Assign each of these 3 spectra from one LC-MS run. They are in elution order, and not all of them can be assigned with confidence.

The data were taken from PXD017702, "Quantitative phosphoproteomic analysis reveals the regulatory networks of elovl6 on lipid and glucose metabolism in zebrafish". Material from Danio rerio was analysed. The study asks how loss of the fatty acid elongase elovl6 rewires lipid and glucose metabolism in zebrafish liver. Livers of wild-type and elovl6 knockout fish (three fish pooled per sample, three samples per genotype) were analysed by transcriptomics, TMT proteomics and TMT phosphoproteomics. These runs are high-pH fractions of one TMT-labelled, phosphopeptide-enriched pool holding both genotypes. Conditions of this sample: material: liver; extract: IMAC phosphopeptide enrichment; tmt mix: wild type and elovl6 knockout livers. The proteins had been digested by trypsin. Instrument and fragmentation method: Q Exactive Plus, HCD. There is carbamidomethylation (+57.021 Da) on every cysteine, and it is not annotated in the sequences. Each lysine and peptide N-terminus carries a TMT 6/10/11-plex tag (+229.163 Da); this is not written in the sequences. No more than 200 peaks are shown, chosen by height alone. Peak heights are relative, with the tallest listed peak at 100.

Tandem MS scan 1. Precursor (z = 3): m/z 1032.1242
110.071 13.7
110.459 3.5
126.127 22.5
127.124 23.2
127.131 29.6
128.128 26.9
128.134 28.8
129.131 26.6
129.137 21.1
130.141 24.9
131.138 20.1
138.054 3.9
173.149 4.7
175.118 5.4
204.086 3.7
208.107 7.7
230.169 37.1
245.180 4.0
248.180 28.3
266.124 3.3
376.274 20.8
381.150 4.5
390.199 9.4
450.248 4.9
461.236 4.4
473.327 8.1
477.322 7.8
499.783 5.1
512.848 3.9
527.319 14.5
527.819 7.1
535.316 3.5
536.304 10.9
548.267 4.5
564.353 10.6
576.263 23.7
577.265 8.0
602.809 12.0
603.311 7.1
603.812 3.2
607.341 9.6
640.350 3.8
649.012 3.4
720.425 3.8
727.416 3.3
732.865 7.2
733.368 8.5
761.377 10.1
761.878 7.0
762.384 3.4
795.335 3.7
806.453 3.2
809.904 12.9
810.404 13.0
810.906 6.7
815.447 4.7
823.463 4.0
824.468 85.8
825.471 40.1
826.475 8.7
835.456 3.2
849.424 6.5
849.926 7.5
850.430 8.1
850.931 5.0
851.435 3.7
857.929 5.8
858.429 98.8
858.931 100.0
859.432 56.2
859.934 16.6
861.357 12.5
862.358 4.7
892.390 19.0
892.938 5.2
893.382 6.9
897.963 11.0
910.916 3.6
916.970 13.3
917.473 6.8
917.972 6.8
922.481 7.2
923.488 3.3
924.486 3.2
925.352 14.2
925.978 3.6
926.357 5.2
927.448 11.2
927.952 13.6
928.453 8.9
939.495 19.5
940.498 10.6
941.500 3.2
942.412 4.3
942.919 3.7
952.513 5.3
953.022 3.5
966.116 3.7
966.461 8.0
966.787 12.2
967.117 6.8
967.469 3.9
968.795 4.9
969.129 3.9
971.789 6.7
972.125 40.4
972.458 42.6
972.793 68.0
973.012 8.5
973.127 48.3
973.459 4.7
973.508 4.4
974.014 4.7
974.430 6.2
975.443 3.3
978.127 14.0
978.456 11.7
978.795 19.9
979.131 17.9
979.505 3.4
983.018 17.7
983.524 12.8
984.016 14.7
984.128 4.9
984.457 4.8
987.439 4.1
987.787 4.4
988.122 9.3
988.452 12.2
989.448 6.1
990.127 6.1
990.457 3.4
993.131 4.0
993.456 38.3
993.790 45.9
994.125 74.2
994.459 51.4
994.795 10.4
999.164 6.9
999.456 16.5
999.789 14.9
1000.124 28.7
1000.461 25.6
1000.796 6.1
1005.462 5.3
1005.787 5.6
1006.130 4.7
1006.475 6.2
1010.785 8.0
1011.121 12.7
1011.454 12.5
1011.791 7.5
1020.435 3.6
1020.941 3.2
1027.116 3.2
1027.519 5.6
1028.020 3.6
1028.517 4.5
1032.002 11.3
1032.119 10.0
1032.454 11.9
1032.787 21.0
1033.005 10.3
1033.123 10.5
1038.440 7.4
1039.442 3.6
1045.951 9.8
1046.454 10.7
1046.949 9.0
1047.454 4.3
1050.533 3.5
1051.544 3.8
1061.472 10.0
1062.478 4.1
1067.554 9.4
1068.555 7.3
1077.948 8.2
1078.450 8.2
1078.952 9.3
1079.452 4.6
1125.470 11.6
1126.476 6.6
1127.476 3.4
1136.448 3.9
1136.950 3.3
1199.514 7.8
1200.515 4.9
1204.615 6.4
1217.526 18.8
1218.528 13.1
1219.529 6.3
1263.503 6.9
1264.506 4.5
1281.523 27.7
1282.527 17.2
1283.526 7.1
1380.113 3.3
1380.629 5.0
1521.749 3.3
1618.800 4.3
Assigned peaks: 858.931: y13²⁺ iso1, 858.429: y13²⁺, 824.468: y5, 859.432: y13²⁺ iso2, 825.471: y5 iso1, 230.169: whole tag, 127.131: reporter, 128.134: reporter, 1000.124: parent-H3PO4³⁺ iso2, 1281.523: b10-H3PO4, 128.128: reporter, 129.131: reporter, 1000.461: parent-H3PO4³⁺ iso3, 130.141: reporter, 576.263: b3, 127.124: reporter, 126.127: reporter, 129.137: reporter, 1032.787: parent³⁺ iso2, 376.274: y1, 131.138: reporter, 939.495: y6, 1282.527: b10-H3PO4 iso1, 859.934: y13²⁺ iso3, 999.456: parent-H3PO4³⁺, 999.789: parent-H3PO4³⁺ iso1, 925.352: b6, 110.071: imm(H), 810.404: y12²⁺ iso1, 809.904: y12²⁺, 1011.121: parent-CH4SO³⁺ iso1, 861.357: b6-CH4SO, 1011.454: parent-CH4SO³⁺ iso2, 602.809: y8²⁺, 1032.454: parent³⁺ iso1, 1125.470: b8, 940.498: y6 iso1, 564.353: y3, 1033.123: parent³⁺ iso3, 761.377: y11²⁺, 1061.472: b8-CH4SO, 1032.119: parent³⁺, 1067.554: y7, 390.199: b1, 826.475: y5 iso2, 733.368: y10²⁺ iso1, 850.430: y13-H2O²⁺ iso2, 577.265: b3 iso1, 1010.785: parent-CH4SO³⁺, 477.322: y2, 849.926: y13-H2O²⁺ iso1, 1011.791: parent-CH4SO³⁺ iso3, 1038.440: b7, 1068.555: y7 iso1, 732.865: y10²⁺, 1283.526: b10-H3PO4 iso2, 603.311: y8²⁺ iso1, 761.878: y11²⁺ iso1, 810.906: y12²⁺ iso2, 1126.476: b8 iso1, 849.424: y13-H2O²⁺, 1204.615: y8, 926.357: b6 iso1, 892.938: y14-H3PO4²⁺, 850.931: y13-H2O²⁺ iso3, 862.358: b6-CH4SO iso1, 548.267: a3, 381.150: internal HQD, 461.236: b2, 1618.800: y12, 1062.478: b8-CH4SO iso1, 1051.544: y7-NH3 iso1, 1020.435: b7-H2O, 1039.442: b7 iso1, 1050.533: y7-NH3, 762.384: y11²⁺ iso2, 1127.476: b8 iso2, 266.124: internal HQ, 727.416: y4, 1521.749: y11, 941.500: y6 iso2, 806.453: y5-H2O, 603.812: y8²⁺ iso2
Plausible peptides:
#1 CADM[+15.9949]SDLSSS[+79.9663]PPGPYHQDPYSTK | 95%

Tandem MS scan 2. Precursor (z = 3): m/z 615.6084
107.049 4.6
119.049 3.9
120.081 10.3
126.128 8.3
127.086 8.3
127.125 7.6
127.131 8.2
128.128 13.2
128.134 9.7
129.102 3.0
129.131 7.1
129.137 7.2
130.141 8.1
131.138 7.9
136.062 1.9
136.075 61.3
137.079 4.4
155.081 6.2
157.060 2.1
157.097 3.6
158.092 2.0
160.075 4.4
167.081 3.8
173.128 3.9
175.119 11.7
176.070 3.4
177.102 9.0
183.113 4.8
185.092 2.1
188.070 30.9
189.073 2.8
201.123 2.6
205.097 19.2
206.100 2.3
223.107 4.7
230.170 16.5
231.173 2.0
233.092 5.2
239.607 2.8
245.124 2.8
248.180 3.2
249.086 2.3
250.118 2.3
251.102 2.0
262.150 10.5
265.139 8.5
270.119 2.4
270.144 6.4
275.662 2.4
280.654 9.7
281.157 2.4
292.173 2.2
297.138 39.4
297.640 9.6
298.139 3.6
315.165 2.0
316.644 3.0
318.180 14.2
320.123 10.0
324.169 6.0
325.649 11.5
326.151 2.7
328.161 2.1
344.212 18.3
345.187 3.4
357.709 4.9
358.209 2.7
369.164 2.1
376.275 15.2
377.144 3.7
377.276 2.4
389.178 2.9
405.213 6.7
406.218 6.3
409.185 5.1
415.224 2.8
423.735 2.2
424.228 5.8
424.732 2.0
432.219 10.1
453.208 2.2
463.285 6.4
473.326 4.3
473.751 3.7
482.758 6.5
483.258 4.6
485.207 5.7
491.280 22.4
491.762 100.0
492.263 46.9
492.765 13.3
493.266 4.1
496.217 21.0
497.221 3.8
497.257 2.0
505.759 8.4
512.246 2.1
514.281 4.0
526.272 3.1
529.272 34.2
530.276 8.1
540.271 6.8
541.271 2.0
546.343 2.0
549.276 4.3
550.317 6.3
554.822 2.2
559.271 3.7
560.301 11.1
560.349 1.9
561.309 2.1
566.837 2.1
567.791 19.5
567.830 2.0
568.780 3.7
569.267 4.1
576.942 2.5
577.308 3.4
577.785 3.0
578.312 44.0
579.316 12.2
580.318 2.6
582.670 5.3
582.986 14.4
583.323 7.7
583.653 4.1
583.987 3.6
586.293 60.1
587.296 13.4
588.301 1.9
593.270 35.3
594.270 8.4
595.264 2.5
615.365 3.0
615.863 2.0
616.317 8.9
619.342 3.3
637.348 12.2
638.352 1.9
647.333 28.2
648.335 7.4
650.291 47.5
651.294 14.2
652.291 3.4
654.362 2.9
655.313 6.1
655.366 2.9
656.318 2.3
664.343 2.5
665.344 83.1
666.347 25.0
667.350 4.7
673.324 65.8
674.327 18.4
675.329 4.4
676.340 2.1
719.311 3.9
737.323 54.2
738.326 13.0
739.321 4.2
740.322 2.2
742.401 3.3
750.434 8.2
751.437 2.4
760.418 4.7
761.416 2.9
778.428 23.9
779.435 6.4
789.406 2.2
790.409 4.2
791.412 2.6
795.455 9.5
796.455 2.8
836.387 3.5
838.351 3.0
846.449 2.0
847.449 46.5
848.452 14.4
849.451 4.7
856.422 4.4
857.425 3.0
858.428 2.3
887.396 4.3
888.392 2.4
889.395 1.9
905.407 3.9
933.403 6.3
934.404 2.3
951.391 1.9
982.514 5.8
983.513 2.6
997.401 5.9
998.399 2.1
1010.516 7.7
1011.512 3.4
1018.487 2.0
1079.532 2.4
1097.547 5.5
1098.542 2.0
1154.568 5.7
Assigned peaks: 665.344: b4, 673.324: y7-CH4SO, 136.075: imm(Y), 586.293: y6-CH4SO, 737.323: y7, 650.291: y6, 847.449: b6-H3PO4, 578.312: b3, 297.138: y5²⁺, 593.270: y5, 529.272: y5-CH4SO, 647.333: b4-H2O, 666.347: b4 iso1, 778.428: b5, 491.280: b2, 496.217: y4, 205.097: y3²⁺, 674.327: y7-CH4SO iso1, 344.212: b1, 230.170: whole tag, 848.452: b6-H3PO4 iso1, 651.294: y6 iso1, 587.296: y6-CH4SO iso1, 128.128: reporter, 738.326: y7 iso1, 637.348: a4, 579.316: b3 iso1, 175.119: y1, 325.649: y6²⁺, 560.301: b3-H2O, 262.150: y2, 120.081: imm(F), 432.219: y4-CH4SO, 128.134: reporter, 297.640: y5²⁺ iso1, 265.139: y5-CH4SO²⁺, 594.270: parent-CH4SO³⁺, 126.128: reporter, 127.086: internal GP-CO, 750.434: a5, 127.131: reporter, 130.141: reporter, 530.276: y5-CH4SO iso1, 131.138: reporter, 1010.516: b7-H3PO4, 127.125: reporter, 648.335: b4-H2O iso1, 129.137: reporter, 129.131: reporter, 463.285: a2, 779.435: b5 iso1, 550.317: a3, 155.081: internal GP, 485.207: y9-H3PO4²⁺, 1154.568: b9-H3PO4, 1097.547: b8-H3PO4, 233.092: internal YS-H2O, 409.185: y3, 183.113: internal SL-H2O, 667.350: b4 iso2, 223.107: internal YS-CO, 849.451: b6-H3PO4 iso2, 760.418: b5-H2O, 137.079: imm(Y) iso1, 675.329: y7-CH4SO iso2, 173.128: internal SL-CO, 719.311: y7-H2O, 167.081: internal PS-H2O, 497.221: y4 iso1, 298.139: y5²⁺ iso2, 157.097: internal PS-CO, 836.387: y8-CH4SO, 652.291: y6 iso2, 1011.512: b7-H3PO4 iso1, 345.187: y3-CH4SO, 316.644: y6-H2O²⁺, 761.416: b5-H2O iso1, 245.124: y2-NH3, 239.607: y4-H2O²⁺, 326.151: y6²⁺ iso1, 580.318: b3 iso2, 201.123: internal SL, 751.437: a5 iso1, 185.092: internal PS, 369.164: y7²⁺, 561.309: b3-H2O iso1, 158.092: y1-NH3, 231.173: whole tag iso1, 1098.542: b8-H3PO4 iso1, 251.102: internal YS, 638.352: a4 iso1, 588.301: y6-CH4SO iso2
Plausible peptides:
#1 NFSSLS[+79.9663]YSGPSM[+15.9949]SR | 99%

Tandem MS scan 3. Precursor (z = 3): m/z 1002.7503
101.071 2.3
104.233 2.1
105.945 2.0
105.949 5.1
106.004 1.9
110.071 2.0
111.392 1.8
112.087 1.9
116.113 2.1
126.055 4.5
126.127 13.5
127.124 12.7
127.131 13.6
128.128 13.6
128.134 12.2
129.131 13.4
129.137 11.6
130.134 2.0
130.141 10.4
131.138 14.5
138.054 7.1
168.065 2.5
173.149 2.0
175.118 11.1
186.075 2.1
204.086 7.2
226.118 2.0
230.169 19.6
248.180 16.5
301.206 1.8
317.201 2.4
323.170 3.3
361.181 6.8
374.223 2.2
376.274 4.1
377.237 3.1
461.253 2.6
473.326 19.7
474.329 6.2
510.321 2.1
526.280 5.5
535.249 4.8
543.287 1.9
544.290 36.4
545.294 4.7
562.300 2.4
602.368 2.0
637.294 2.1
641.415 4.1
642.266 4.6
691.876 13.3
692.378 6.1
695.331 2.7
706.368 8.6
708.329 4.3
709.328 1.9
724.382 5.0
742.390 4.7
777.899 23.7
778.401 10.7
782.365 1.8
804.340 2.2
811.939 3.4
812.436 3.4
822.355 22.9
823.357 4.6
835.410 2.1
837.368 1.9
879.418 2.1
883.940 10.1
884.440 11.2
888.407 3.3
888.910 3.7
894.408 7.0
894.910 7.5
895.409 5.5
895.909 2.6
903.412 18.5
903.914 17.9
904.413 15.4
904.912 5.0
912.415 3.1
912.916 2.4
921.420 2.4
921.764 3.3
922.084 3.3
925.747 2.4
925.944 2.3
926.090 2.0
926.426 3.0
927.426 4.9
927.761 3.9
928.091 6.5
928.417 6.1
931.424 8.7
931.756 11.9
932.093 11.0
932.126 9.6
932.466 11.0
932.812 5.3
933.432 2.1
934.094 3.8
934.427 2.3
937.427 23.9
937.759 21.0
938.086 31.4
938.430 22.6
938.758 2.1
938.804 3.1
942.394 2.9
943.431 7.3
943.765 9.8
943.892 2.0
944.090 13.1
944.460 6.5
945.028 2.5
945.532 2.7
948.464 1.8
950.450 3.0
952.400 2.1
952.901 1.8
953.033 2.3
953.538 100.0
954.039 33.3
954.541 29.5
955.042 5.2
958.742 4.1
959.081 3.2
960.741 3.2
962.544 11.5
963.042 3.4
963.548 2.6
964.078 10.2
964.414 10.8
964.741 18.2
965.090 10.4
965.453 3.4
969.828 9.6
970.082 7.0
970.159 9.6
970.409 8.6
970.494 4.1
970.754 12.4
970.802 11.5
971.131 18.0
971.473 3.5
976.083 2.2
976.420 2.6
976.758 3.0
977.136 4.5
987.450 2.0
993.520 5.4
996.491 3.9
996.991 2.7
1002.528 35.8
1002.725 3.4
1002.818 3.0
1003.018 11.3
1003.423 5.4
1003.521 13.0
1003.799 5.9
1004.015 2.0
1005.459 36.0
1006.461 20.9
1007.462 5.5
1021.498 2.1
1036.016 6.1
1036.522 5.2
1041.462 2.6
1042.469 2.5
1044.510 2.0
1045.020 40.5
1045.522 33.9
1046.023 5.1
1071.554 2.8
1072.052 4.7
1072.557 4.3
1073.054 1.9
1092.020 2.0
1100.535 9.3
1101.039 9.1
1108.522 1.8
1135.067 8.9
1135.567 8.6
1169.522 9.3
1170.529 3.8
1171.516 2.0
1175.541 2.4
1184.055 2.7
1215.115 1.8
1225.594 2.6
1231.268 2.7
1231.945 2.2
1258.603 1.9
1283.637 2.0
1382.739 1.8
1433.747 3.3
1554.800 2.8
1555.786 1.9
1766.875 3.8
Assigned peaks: 1005.459: y9, 1006.461: y9 iso1, 230.169: whole tag, 131.138: reporter, 128.128: reporter, 127.131: reporter, 126.127: reporter, 129.131: reporter, 127.124: reporter, 128.134: reporter, 129.137: reporter, 175.118: y1, 130.141: reporter, 1169.522: b8, 970.409: parent-H3PO4³⁺ iso1, 970.082: parent-H3PO4³⁺, 361.181: y3, 1007.462: y9 iso2, 708.329: y6, 1170.529: b8 iso1, 377.237: b1, 942.394: b6, 695.331: b4, 1041.462: b7, 1042.469: b7 iso1, 101.071: imm(Q), 637.294: y5, 952.400: b15-H3PO4²⁺, 987.450: y9-H2O, 130.134: reporter, 837.368: y7, 112.087: imm(R-NH3), 709.328: y6 iso1, 782.365: b5, 952.901: b15-H3PO4²⁺ iso1
Plausible peptides:
#1 FCSASCVQPS[+79.9663]SGRST[+79.9663]PAEAFEGER | 30%
#2 FCSASCVQPSS[+79.9663]GRST[+79.9663]PAEAFEGER | 30%
#3 FCSASCVQPSSGRS[+79.9663]T[+79.9663]PAEAFEGER | 10%
#4 FCSASCVQPS[+79.9663]SGRS[+79.9663]TPAEAFEGER | 10%
Positional isomers that this scan does not fully resolve.